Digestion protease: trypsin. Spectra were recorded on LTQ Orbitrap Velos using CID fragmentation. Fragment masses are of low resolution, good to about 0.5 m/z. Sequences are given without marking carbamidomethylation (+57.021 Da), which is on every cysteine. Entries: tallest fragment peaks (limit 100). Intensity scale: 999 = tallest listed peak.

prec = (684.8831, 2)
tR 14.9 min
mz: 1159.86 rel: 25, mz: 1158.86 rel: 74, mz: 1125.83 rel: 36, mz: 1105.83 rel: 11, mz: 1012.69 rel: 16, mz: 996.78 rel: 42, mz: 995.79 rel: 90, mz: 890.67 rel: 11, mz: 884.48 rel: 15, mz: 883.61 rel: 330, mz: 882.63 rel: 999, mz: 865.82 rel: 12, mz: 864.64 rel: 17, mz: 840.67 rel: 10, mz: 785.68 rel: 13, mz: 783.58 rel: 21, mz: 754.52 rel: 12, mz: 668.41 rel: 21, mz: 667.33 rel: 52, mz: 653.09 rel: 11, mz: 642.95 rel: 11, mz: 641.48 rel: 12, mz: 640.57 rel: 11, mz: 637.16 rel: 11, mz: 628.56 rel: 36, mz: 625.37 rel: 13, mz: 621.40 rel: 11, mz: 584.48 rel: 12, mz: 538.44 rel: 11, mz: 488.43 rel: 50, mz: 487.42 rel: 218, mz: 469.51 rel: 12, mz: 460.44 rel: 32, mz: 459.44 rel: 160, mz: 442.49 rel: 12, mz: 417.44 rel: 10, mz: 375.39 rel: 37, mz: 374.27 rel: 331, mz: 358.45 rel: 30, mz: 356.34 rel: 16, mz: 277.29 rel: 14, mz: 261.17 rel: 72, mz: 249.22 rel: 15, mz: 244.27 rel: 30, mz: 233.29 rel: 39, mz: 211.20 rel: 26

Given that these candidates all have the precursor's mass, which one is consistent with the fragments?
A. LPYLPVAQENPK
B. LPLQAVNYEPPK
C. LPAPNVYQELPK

Option A: LPYLPVAQENPK. Matched b and y fragment ions: 13 for A, 7 for B and 7 for C.

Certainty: 99%
Labelled peaks: y(8) (882.63); b(3) (374.27); y(8) iso1 (883.61); y(4) or b(4) (487.42); a(4) (459.44); y(9) (995.79); y(10) (1158.86); y(9) iso1 (996.78); b(3) iso1 (375.39); b(10) (1125.83); y(11) 2+ (628.56); y(3) (358.45); y(2) (244.27); b(2) (211.20); y(10) iso1 (1159.86)